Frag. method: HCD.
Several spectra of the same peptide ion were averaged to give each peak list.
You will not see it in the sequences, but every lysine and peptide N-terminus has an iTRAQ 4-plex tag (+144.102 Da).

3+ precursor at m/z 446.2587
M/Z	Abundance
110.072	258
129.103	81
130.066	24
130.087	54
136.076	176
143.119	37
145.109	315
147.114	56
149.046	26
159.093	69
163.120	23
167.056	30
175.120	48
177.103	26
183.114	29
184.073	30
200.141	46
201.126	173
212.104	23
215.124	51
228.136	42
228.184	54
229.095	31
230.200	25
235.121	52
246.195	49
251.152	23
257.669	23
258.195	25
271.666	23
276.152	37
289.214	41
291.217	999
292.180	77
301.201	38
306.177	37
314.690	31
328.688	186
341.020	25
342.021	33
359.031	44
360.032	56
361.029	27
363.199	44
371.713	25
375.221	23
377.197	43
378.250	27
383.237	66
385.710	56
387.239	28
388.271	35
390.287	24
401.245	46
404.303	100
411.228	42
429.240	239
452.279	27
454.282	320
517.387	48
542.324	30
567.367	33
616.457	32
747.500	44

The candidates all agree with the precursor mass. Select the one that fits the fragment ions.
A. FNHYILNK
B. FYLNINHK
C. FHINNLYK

C: FHINNLYK. Matched b and y ion counts: 2 for A, 4 for B and 10 for C.

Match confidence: confident, 99%
Fragment assignments: 110.072 -> immonium H, 136.076 -> immonium Y, 145.109 -> cleaved tag, 200.141 -> int IN-CO, 215.124 -> b2²⁺, 228.136 -> int IN, 229.095 -> int NN, 251.152 -> int HI, 271.666 -> b3²⁺, 291.217 -> y1, 292.180 -> b1, 328.688 -> b4²⁺, 377.197 -> b5-NH3²⁺, 385.710 -> b5²⁺, 401.245 -> a2, 411.228 -> b2-H2O, 429.240 -> b2, 454.282 -> y2, 542.324 -> b3, 567.367 -> y3